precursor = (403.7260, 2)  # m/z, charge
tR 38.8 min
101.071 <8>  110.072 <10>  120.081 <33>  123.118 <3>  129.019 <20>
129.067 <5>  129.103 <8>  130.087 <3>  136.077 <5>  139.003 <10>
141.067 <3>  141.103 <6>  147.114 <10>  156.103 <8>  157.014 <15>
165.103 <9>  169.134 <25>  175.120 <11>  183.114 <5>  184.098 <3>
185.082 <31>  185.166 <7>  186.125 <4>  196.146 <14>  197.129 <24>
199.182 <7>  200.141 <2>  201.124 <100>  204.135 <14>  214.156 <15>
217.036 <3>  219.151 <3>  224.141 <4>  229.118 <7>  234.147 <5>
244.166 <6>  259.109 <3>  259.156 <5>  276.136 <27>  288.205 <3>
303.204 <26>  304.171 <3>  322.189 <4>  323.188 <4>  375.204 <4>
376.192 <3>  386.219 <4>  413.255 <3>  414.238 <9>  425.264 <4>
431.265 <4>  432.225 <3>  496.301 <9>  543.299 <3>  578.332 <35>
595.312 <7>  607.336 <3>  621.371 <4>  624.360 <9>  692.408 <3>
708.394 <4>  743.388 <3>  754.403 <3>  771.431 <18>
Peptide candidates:
1. DIFQVGK: 0.98
PTMs: none
Molecular formula: C37H59N9O11
Theoretical neutral mass: 805.4334 Da
Error: +5.0 ppm
Explained intensity: 42%
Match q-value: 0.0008
From protein: ATP-dependent permease MDL2, mitochondrial (MDL2, P33311)
Taxon: Saccharomyces cerevisiae
Precursor neutral mass: 805.437 Da
Peak annotations: 201.124 a(2) | 578.332 y(5) | 120.081 F immonium | 303.204 y(3) | 204.135 y(2) | 147.114 y(1) | 414.238 y(4)-17 | 101.071 Q immonium | 129.103 y(1)-18 | 229.118 b(2) | 375.204 int. FQV | 431.265 y(4) | 186.125 y(2)-18 | 130.087 y(1)-17 | 413.255 y(4)-18 | 376.192 b(3) | 432.225 int. FQVG

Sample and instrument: The sample under study is from Saccharomyces cerevisiae. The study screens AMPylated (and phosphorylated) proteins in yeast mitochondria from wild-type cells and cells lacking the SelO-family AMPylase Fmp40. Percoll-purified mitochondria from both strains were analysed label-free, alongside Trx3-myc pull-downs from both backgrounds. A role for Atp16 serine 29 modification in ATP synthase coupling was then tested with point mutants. Conditions of this sample: material: mitochondria; genotype: wild type; method: Orbitrap Exploris 480, DDA positive mode. Protease for the digest: trypsin. Fragmentation used: HCD.